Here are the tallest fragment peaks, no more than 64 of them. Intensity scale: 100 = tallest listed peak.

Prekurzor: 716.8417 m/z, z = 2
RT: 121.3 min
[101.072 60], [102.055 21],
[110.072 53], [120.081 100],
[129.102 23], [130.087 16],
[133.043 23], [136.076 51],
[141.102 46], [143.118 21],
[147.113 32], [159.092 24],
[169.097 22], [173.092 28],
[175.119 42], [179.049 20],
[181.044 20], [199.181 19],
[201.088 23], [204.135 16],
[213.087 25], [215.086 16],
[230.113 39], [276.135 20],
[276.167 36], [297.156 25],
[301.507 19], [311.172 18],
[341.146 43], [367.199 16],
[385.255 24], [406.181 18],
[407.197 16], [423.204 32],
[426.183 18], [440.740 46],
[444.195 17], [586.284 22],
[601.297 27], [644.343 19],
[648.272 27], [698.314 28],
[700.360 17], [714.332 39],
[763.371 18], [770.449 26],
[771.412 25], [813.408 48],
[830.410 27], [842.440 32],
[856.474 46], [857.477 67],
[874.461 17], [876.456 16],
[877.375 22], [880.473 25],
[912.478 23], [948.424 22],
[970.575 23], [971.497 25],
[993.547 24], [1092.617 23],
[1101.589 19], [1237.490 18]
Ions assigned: Imm-E at 102.06, Imm-F at 120.08, y1-H2O at 129.10, y1-NH3 at 130.09, Imm-Y at 136.08, y1 at 147.11, a2 at 173.09, b2 at 201.09, y2 at 204.14, y3 at 367.20, b4-H2O at 444.20, y5 at 601.30, y6 at 700.36, y7 at 771.41, y8 at 842.44, y9 at 971.50
Match: AENFEAAVSFYGK (0.99)
Modified residues: none
Theoretical neutral mass: 1431.6670 Da
Explained intensity: 26%
Cleavages seen: 9 of 12
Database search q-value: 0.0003
Residues the ladder does not order: A1-E2, N3-F4, S9-F10

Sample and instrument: Conditions of this sample: organism: Gallus gallus; fraction: high-pH fraction 7. Cleaved with trypsin. Instrument: Q Exactive (fragmentation by HCD).